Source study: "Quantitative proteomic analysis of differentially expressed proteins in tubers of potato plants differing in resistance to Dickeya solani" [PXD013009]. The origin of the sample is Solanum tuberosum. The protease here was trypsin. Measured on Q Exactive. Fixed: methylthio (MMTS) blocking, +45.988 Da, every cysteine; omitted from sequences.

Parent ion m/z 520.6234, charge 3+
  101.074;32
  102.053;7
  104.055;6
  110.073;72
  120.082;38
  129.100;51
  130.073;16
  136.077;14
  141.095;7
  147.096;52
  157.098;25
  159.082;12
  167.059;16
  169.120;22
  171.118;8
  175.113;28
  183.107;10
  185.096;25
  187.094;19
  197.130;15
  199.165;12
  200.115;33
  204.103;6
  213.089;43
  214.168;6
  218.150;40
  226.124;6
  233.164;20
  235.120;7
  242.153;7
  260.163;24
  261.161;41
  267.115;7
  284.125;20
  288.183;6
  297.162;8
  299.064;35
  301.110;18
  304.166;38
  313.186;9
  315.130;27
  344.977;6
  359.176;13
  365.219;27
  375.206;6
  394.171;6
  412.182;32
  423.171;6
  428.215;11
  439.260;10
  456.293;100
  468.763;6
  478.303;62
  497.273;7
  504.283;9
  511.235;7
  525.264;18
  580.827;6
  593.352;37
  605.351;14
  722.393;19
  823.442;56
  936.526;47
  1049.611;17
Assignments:
456.293 y(4)
593.352 y(5) +H
722.393 y(6) +E
823.442 y(7) +T
936.526 y(8) +I
468.763 y(8) 2+
1049.611 y(9) +I
197.130 b(2) +VP
580.827 y(10)-NH3 2+
284.125 internal PDA
313.186 internal AQI
315.130 internal DAQ
412.182 internal PDAQ
428.215 internal DAQI
525.264 internal PDAQI
110.073 H immonium
Best candidate: VPDAQIITEHPAIR 0.99
Modified residues: none; Calculated monoisotopic mass: 1558.8467 Da; Neutral mass: 1558.848 Da; Stretches of unproven order: V1-P2, D3-Q5, P11-R14